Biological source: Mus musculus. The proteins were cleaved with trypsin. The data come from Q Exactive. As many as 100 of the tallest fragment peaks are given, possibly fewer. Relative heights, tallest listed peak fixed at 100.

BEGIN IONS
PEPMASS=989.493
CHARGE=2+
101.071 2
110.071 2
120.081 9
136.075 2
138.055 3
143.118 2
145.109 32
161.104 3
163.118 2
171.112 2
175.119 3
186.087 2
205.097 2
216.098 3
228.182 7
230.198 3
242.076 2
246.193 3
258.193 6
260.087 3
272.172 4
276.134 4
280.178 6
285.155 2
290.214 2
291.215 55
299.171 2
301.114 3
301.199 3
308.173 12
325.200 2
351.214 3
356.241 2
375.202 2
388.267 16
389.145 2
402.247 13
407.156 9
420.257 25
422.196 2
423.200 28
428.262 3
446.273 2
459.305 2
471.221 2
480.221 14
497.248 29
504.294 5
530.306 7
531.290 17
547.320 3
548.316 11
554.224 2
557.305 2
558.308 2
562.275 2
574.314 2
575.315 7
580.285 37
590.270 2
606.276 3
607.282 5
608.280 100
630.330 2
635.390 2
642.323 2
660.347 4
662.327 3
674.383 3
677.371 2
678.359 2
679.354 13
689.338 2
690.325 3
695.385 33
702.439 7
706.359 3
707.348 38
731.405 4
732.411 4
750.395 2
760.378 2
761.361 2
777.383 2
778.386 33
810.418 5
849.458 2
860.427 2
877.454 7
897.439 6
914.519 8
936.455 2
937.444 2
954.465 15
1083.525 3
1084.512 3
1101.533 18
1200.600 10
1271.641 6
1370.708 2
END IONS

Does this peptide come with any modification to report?
Yes. What should be reported: an iTRAQ 4-plex tag on the N-terminus and an iTRAQ 4-plex tag on K15.

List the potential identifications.
(+144.10)-YDGQVAVFGSDFQEK(+144.10)
P(correct): 99%

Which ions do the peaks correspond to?
- 291.22: y1
- 420.26: y2
- 548.32: y3
- 695.39: y4
- 810.42: y5
- 897.44: y6
- 954.47: y7
- 1101.53: y8
- 1200.60: y9
- 1271.64: y10
- 1370.71: y11
- 308.17: b1
- 423.20: b2
- 480.22: b3
- 608.28: b4
- 707.35: b5
- 778.39: b6
- 877.45: b7
- 402.25: y2-H2O
- 530.31: y3-H2O
- 531.29: y3-NH3
- 677.37: y4-H2O
- 678.36: y4-NH3
- 936.46: y7-H2O
- 937.44: y7-NH3
- 1083.53: y8-H2O
- 1084.51: y8-NH3
- 590.27: b4-H2O
- 689.34: b5-H2O
- 690.33: b5-NH3
- 760.38: b6-H2O
- 761.36: b6-NH3
- 860.43: b7-NH3
- 280.18: a1
- 580.29: a4
- 679.35: a5
- 750.40: a6
- 849.46: a7
- 143.12: int(VA-CO)
- 171.11: int(VA)
- 186.09: int(GQ)
- 205.10: int(FG)
- 242.08: int(GSD-H2O)
- 260.09: int(GSD)
- 276.13: int(FQ)
- 285.16: int(GQV)
- 299.17: int(QVA)
- 301.11: int(DGQ)
- 375.20: int(AVFG)
- 407.16: int(FGSD)
- 101.07: immonium Q
- 120.08: immonium F
- 136.08: immonium Y
- 145.11: tag ion

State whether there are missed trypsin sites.
There are none.